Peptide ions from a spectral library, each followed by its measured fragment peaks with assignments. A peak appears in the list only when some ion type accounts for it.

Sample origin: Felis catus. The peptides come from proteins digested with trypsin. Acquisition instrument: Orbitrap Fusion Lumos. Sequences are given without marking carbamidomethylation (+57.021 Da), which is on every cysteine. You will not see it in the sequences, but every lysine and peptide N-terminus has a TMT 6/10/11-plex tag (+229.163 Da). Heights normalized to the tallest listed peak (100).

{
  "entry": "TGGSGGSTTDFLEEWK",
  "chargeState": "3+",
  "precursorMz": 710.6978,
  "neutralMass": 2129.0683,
  "ms2": [[1050.490, 100, "b(10)+"], [376.276, 84, "y(1)+"], [562.356, 68, "y(2)+"], [120.081, 53, "imm F"], [820.440, 51, "y(4)+"], [230.170, 45, "cleaved tag"], [691.398, 39, "y(3)+"], [733.369, 36, "b(7)+"], [646.336, 30, "b(6)+"], [1197.558, 27, "b(11)+"], [159.092, 22, "imm W"], [834.420, 17, "b(8)+"], [933.525, 15, "y(5)+"], [715.357, 13, "b(7)-H2O+"], [589.313, 13, "b(5)+"], [816.409, 10, "b(8)-H2O+"], [532.293, 9, "b(4)+"], [241.082, 8, "internal EE-H2O"], [243.134, 7, "internal LE"], [259.092, 7, "internal EE"], [802.429, 7, "y(4)-H2O+"], [935.467, 6, "b(9)+"], [331.218, 6, "b(1)+"], [263.102, 5, "internal DF"], [318.129, 5, "internal TTD"]]
}
How sure: 99%